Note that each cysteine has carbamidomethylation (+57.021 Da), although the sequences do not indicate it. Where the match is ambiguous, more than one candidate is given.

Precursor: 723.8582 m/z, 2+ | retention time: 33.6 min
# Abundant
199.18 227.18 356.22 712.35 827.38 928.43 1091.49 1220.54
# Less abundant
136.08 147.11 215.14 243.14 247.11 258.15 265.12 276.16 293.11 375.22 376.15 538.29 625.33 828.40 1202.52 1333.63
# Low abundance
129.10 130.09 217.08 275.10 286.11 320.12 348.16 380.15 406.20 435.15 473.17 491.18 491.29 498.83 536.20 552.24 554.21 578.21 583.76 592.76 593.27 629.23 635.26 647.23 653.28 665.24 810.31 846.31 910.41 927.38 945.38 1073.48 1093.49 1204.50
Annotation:
y(1)-H2O	129.10
y(1)-NH3	130.09
imm. Y	136.08
y(1)	147.11
a(2)	199.18
internal LE-CO	215.14
internal TD	217.08
b(2)	227.18
internal LE	243.14
internal YT-H2O	247.11
y(2)-H2O	258.15
internal YT	265.12
internal EY-H2O	275.10
y(2)	276.16
internal EY	293.11
b(3)	356.22
y(3)	375.22
internal YTD	380.15
internal LEY	406.20
y(4)	538.29
y(5)	625.33
y(6)	712.35
y(7)	827.38
y(8)	928.43
y(9)-H2O	1073.48
y(9)	1091.49
y(10)-H2O	1202.52
y(10)	1220.54
y(11)	1333.63
Proposed sequence: LLEYTDSSYVEK 0.99
Elemental formula: C65H99N13O24
Calculated monoisotopic mass: 1445.6926 Da
Mass error: +6.4 ppm
Matched intensity: 89%
From protein: Glutathione S-transferase Mu 5 (GSTM5, P46439)
Protein positions: 20-31
Precursor neutral mass: 1445.702 Da
Residues whose order the peaks leave open: none

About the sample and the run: The specimen is from Homo sapiens. The method of fragmentation was HCD.